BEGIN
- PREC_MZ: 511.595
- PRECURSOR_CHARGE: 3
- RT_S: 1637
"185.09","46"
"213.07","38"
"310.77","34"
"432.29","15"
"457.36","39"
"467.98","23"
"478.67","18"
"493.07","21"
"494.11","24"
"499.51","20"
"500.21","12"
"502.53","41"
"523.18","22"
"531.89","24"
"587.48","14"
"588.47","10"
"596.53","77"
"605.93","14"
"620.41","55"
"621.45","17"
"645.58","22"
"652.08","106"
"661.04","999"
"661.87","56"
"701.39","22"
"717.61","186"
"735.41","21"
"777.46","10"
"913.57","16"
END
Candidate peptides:
* VLEEQAKDPSNFR (confidence 0.99)
Matched intensity: 82%; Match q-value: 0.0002; Measured neutral mass: 1531.763 Da; Residues the ladder does not order: A6-K7, P9-R13
Peak identities:
m/z 213.07: b2
m/z 310.77: y5^2
m/z 457.36: b8^2
m/z 467.98: y8^2
m/z 531.89: y9^2
m/z 596.53: y10^2
m/z 620.41: y5
m/z 621.45: y5 isotope
m/z 652.08: y11-H2O^2
m/z 661.04: y11^2
m/z 717.61: y12^2
m/z 735.41: y6
m/z 913.57: b8

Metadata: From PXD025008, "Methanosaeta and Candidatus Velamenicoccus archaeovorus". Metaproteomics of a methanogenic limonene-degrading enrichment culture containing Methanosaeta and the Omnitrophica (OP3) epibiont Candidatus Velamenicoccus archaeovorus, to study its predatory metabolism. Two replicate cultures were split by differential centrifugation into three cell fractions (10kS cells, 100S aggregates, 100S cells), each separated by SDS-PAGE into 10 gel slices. Experimental condition: run type: fraction series; organism: Methanosaeta and Candidatus Velamenicoccus archaeovorus (enrichment culture); material: cells; medium: methanogenic medium with limonene as carbon source; extract: 10 000 S pellet (10kS cells); fraction: gel slice 01. The digesting enzyme was trypsin. Fragmentation: CID; instrument: LTQ Orbitrap Velos. Fragment tolerance: 0.5 m/z.